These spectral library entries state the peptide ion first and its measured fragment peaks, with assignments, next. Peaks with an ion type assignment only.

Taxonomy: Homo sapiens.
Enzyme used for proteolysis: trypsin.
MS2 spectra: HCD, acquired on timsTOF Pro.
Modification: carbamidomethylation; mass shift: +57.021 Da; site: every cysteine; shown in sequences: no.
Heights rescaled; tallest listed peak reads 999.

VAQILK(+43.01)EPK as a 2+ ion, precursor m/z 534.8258
129.102; 386 "y1-H2O"
143.118; 819 "a2"
147.113; 248 "y1"
171.113; 773 "b2"
226.155; 249 "y2-H2O"
244.165; 999 "y2"
299.173; 657 "b3"
355.198; 358 "y3-H2O"
373.210; 315 "y3"
440.768; 247 "y7-H2O²⁺"
544.318; 198 "y4"
657.398; 674 "y5"
770.480; 487 "y6"
898.534; 297 "y7"
Confidence: 0.90